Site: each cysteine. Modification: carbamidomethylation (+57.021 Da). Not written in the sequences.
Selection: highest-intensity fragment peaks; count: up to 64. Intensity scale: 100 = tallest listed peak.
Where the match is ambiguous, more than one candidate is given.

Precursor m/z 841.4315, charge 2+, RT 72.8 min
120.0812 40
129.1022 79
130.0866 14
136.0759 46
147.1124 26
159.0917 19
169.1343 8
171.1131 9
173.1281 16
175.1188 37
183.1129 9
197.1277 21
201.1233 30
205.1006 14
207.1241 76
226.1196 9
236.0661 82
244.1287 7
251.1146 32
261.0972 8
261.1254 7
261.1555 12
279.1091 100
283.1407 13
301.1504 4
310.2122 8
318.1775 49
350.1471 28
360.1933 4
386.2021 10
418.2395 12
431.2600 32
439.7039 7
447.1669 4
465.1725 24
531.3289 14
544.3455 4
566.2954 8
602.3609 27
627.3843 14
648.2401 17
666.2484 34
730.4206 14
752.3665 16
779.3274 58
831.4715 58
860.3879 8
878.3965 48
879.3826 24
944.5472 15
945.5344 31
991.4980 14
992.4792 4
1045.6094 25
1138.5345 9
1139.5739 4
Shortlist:
1. (+26)-DHADSNIVIM(ox)LIGNK (confidence 85%)
2. other (confidence 15%)
Calculated monoisotopic mass: 1680.8505 Da | Cleavages seen: 12 of 14 | Residues the ladder does not order: D1-H2, S5-N6
Annotation:
120.0812 40 unknown
129.1022 79 y1-H2O
130.0866 14 y1-NH3
136.0759 46 unknown
147.1124 26 y1
159.0917 19 unknown
169.1343 8 unknown
171.1131 9 int. IG
173.1281 16 unknown
175.1188 37 unknown
183.1129 9 unknown
197.1277 21 unknown
201.1233 30 unknown
205.1006 14 unknown
207.1241 76 unknown
226.1196 9 unknown
236.0661 82 unknown
244.1287 7 y2-NH3
251.1146 32 a2
261.0972 8 b2-H2O
261.1254 7 int. IM(ox)
261.1555 12 y2
279.1091 100 b2
283.1407 13 unknown
301.1504 4 y3-NH3
310.2122 8 unknown
318.1775 49 y3
350.1471 28 b3
360.1933 4 int. VIM(ox)
386.2021 10 unknown
418.2395 12 unknown
431.2600 32 y4
439.7039 7 b8²⁺
447.1669 4 b4-H2O
465.1725 24 b4
531.3289 14 unknown
544.3455 4 y5
566.2954 8 unknown
602.3609 27 unknown
627.3843 14 y6-CH4SO
648.2401 17 b6-H2O
666.2484 34 b6
730.4206 14 unknown
752.3665 16 unknown
779.3274 58 b7
831.4715 58 unknown
860.3879 8 b8-H2O
878.3965 48 b8
879.3826 24 unknown
944.5472 15 unknown
945.5344 31 unknown
991.4980 14 b9
992.4792 4 unknown
1045.6094 25 unknown
1138.5345 9 b10
1139.5739 4 unknown

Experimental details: Taxon: Arabidopsis thaliana. Sample conditions: strain: Col-0; material: roots; treatment: naphthyl acetic acid; dose: 5 µM; time: 3 days after treatment (17 days growth); medium: 0.3x Murashige and Skoog, 1% sucrose, liquid; extract: anti-GFP co-immunoprecipitation of crosslinked microsomes. The proteins underwent trypsin digestion. The mass spectrometer used for acquisition was Q Exactive.